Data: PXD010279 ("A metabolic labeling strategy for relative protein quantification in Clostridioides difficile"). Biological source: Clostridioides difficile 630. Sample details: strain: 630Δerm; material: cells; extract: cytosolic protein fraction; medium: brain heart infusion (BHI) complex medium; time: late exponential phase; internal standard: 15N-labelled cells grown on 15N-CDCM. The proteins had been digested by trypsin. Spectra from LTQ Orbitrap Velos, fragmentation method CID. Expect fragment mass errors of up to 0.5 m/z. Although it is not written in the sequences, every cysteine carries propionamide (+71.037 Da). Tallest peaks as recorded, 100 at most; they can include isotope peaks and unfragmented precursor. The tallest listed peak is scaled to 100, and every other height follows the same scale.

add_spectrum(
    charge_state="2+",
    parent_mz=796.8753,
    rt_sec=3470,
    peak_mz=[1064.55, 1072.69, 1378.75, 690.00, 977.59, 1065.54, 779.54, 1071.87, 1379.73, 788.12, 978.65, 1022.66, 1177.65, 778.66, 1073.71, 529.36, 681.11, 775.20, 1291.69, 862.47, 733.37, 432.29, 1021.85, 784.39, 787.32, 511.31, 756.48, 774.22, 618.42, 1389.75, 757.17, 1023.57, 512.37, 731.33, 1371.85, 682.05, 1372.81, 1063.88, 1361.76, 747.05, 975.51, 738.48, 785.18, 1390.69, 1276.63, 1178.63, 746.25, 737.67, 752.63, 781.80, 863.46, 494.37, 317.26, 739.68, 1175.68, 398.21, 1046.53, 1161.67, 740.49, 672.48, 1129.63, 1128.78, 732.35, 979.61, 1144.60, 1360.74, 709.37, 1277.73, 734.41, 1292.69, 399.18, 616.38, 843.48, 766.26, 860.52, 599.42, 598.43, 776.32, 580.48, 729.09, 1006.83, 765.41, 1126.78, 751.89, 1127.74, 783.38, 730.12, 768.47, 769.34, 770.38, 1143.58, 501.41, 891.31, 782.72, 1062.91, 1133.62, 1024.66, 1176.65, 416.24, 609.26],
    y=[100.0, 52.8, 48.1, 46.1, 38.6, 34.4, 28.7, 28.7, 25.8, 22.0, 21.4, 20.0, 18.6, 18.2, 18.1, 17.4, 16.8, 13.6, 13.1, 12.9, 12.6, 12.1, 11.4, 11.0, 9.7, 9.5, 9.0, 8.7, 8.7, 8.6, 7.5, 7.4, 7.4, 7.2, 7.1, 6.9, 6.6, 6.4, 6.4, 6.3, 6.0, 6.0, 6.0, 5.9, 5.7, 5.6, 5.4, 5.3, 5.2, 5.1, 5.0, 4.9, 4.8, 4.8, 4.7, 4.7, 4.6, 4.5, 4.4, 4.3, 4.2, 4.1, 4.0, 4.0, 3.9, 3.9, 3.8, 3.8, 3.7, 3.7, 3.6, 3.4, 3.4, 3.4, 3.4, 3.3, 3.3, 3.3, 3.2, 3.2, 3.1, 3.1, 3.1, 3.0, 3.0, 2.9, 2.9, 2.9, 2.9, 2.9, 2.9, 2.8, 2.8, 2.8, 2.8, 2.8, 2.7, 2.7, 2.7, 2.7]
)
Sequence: TISNLSDEDWDLGK
Probability correct: 0.99
PTMs: none
Chemical formula: C68H105N17O27
Intensity explained: 56%
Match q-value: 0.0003
From protein: 1,4-alpha-glucan branching enzyme (glgB, Q182L3)
Position in protein: 418-431
Species: Clostridioides difficile
Precursor neutral mass: 1591.736 Da
Assignments: 1064.55 -> y9, 1378.75 -> y12, 690.00 -> y12 2+, 977.59 -> y8, 1065.54 -> y9 isotope, 1379.73 -> y12 isotope, 788.12 -> precursor-H2O 2+, 978.65 -> y8 isotope, 1177.65 -> y10, 529.36 -> b5, 681.11 -> y12-H2O 2+, 1291.69 -> y11, 862.47 -> y7, 733.37 -> y6, 432.29 -> y4, 511.31 -> b5-H2O, 618.42 -> y5, 1389.75 -> b12, 975.51 -> b9, 1390.69 -> b12 isotope, 1276.63 -> b11, 1178.63 -> y10 isotope, 863.46 -> y7 isotope, 317.26 -> y3, 398.21 -> b4-H2O, 1046.53 -> y9-H2O, 1161.67 -> b10, 1144.60 -> b10-NH3, 1360.74 -> y12-H2O, 1277.73 -> b11 isotope, 734.41 -> y6 isotope, 1292.69 -> y11 isotope, 616.38 -> b6, 843.48 -> b8-NH3, 860.52 -> b8, 599.42 -> b6-NH3, 598.43 -> b6-H2O, 1143.58 -> b10-H2O, 501.41 -> a5, 1133.62 -> a10, 416.24 -> b4